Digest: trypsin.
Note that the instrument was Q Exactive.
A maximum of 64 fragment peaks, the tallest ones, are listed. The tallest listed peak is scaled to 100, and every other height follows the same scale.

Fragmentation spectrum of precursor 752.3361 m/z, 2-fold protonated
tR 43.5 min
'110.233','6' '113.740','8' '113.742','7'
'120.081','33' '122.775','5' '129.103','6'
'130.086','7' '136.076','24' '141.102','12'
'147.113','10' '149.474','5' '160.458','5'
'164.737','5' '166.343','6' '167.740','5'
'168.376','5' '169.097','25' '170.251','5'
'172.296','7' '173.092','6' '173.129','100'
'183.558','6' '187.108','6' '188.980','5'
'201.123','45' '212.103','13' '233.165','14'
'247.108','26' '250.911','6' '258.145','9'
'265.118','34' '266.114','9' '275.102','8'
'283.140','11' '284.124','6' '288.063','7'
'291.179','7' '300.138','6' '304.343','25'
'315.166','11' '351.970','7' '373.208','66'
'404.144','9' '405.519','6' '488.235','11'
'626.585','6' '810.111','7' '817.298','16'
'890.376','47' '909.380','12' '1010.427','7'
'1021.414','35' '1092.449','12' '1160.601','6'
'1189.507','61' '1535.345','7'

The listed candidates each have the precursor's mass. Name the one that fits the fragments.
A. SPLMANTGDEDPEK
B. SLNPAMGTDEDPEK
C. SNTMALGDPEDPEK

(B)

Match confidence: very high, 99%
Peak labels: 129.103: y1-H2O, 130.086: y1-NH3, 141.102: internal PA-CO, 147.113: y1, 169.097: internal PA, 173.129: a2, 201.123: b2, 212.103: internal NP, 258.145: y2-H2O, 283.140: internal NPA, 300.138: internal PAM, 315.166: b3, 373.208: y3, 488.235: y4, 890.376: y8, 1021.414: y9, 1092.449: y10, 1189.507: y11